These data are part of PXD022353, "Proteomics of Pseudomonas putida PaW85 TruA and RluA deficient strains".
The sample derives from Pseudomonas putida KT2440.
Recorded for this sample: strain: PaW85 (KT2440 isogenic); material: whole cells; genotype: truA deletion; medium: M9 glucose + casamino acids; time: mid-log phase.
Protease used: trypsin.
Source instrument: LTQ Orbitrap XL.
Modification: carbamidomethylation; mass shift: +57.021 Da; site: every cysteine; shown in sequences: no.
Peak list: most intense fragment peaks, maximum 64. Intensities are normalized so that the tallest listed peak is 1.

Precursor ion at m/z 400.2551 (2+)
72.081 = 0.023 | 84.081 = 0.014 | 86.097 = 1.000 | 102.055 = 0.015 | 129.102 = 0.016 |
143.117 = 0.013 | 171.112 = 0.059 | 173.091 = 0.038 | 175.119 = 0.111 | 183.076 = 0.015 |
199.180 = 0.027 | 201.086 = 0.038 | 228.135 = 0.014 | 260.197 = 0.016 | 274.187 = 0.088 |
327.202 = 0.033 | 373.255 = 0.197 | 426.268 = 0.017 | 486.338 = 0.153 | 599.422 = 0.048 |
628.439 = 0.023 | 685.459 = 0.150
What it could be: {"EALLVVR": "99%"}
Modified residues: none | Molecular formula: C36H66N10O10 | Calculated mass: 798.4963 Da | Mass error: -0.9 ppm | Share of listed intensity explained: 82% | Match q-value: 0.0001 | Taxon: Pseudomonas putida | Measured neutral mass: 798.496 Da
Peak labels:
* 175.119 = y1
* 274.187 = y2
* 373.255 = y3
* 486.338 = y4
* 599.422 = y5
* 201.086 = b2
* 183.076 = b2-H2O
* 102.055 = a1
* 173.091 = a2
* 72.081 = imm. V
* 86.097 = imm. L/I